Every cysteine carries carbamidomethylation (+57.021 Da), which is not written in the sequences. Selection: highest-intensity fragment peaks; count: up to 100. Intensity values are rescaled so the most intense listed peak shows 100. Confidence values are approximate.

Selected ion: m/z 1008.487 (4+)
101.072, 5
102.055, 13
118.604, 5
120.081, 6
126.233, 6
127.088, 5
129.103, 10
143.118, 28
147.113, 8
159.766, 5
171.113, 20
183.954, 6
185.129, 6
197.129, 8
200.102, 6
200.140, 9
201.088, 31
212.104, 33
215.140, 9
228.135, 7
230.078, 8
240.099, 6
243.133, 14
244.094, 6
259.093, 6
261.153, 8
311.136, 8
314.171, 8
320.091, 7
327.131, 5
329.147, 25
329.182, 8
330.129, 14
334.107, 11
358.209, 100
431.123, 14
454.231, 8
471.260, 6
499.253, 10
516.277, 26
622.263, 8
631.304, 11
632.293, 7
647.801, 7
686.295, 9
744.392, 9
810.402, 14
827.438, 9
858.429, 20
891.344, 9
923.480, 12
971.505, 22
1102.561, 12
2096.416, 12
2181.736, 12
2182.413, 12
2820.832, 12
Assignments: 358.209 y_3 | 212.104 internal-PN | 201.088 internal-AE | 143.118 a_2 | 516.277 y_5 | 329.147 internal-VDN | 971.505 y_9 | 171.113 b_2 | 858.429 y_8 | 330.129 internal-AEE | 810.402 b_8-NH3 | 243.133 internal-EL | 102.055 E immonium | 1102.561 y_10 | 923.480 b_9-NH3 | 631.304 y_6 | 334.107 internal-EGM(ox) | 499.253 b_5 | 129.103 y_1-H2O | 215.140 internal-TI | 200.140 internal-LN-CO | 744.392 y_7 | 827.438 b_8 | 261.153 y_2 | 147.113 y_1 | 197.129 internal-TI-H2O | 314.171 internal-IAE | 230.078 internal-DN | 329.182 internal-NTI | 320.091 internal-GM(ox)D | 228.135 internal-LN | 471.260 a_5 | 244.094 internal-DQ | 200.102 internal-QA | 259.093 internal-EE | 185.129 internal-IA | 101.072 Q immonium
Shortlist: {"AVDNVNTIIAEELEGM(ox)DALEQAEIDQTMLNLDGTPNK": "85%", "AVDNVNTIIAEELEGMDALEQAEIDQTM(ox)LNLDGTPNK": "5%"}
Modified residues: oxidation on M16 | Molecular formula: C168H276N44O66S2 | Calculated mass: 4029.9035 Da | Matched intensity: 78%

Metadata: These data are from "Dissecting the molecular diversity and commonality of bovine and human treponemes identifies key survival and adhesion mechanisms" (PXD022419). Recorded for this sample: material: cell pellet. Digestion of the proteins employed trypsin. The measurements were made on Q Exactive.